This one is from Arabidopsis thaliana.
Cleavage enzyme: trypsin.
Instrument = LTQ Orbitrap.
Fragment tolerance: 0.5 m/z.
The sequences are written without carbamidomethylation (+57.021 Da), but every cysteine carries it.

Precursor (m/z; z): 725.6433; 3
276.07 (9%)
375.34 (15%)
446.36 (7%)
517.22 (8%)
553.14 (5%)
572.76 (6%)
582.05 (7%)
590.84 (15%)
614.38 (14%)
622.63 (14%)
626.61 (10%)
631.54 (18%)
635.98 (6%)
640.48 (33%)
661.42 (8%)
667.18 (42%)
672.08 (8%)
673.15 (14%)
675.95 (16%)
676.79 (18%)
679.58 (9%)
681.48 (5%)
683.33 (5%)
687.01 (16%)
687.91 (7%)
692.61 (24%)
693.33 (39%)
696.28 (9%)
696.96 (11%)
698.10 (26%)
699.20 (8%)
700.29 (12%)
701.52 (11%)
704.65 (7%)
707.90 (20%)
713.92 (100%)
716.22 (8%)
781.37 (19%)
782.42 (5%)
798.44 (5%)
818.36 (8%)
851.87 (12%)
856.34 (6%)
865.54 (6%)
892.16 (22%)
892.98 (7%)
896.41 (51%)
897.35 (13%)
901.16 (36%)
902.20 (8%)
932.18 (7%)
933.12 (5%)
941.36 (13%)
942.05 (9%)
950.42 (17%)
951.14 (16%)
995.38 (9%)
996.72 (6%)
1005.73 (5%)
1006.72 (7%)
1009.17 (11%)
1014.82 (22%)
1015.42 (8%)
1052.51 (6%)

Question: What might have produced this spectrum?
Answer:
  ASTEKEGDSM[+15.9949]QVDS[+79.9663]PAAVEK (confident)

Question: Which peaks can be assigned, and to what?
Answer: 276.07 is y2, 375.34 is y3, 446.36 is y4, 517.22 is b5 or y5, 590.84 is b11 2+, 614.38 is y6, 631.54 is b12-H2O 2+, 635.98 is y11 2+, 640.48 is b12 2+, 667.18 is y18-H2O 3+, 673.15 is y18 3+, 679.58 is y12 2+, 683.33 is y7-H3PO4, 693.33 is precursor-H3PO4 3+, 698.10 is b13 2+, 781.37 is y7 or b14 2+, 798.44 is y8-H3PO4, 818.36 is b8, 851.87 is b17-H3PO4 2+, 856.34 is b16-H2O 2+, 865.54 is b16 2+, 896.41 is y8, 897.35 is y8 13C, 901.16 is b17 2+, 950.42 is b18 2+, 995.38 is y9, 1009.17 is y18 2+, 1014.82 is b19 2+

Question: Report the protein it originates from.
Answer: 26S proteasome non-ATPase regulatory subunit 1 homolog A (RPN2A, O48844), residues 883 to 902; it is shared, with other genes numbering 1.

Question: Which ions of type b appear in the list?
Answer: b8, b11, b12, b13, b16, b17, b18 and b19.

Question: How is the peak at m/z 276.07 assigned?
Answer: m/z 276.07 represents y2, namely the last 2 residues (EK), charge 1+.

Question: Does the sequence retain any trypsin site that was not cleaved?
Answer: 1 altogether: after K5.